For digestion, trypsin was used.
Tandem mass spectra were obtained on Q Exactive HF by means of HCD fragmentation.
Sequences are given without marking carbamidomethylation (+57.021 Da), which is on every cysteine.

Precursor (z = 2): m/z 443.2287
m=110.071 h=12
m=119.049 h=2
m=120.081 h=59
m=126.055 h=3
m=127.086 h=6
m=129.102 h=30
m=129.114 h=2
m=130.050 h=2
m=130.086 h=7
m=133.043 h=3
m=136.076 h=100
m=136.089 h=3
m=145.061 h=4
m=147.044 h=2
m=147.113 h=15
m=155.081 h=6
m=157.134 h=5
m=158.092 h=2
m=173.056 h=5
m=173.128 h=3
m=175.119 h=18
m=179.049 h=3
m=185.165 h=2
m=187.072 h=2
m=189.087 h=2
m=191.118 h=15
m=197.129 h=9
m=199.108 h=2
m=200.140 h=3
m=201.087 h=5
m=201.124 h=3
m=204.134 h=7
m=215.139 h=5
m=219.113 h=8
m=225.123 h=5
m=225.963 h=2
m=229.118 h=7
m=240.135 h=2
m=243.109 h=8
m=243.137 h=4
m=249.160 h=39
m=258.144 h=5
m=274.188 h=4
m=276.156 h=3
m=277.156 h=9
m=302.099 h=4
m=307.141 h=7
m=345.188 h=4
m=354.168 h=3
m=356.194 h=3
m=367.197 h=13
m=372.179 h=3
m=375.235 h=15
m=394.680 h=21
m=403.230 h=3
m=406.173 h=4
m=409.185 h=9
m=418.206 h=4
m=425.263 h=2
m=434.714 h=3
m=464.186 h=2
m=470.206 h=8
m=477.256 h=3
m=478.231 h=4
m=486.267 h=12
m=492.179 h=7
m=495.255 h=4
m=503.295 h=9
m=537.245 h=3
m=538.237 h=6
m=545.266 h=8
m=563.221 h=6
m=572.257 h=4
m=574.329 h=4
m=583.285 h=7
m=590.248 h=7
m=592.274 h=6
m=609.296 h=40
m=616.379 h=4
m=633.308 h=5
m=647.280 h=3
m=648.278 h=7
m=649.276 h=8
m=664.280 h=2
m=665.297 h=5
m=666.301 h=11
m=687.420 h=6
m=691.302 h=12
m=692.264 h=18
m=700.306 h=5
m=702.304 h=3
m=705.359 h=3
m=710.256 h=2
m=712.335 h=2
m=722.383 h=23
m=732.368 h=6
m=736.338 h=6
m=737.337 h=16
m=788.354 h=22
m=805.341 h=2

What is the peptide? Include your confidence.
#1 YLNQYGK (confidence 0.99)

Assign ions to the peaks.
147.113 (y_1), 204.134 (y_2), 367.197 (y_3), 495.255 (y_4), 609.296 (y_5), 722.383 (y_6), 277.156 (b_2), 129.102 (y_1-H2O), 130.086 (y_1-NH3), 478.231 (y_4-NH3), 592.274 (y_5-NH3), 705.359 (y_6-NH3), 665.297 (b_5-NH3), 249.160 (a_2), 434.714 (precursor-NH3^2), 356.194 (internal LNQ), 406.173 (internal NQY), 136.076 (imm(Y))

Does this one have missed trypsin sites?
No missed sites.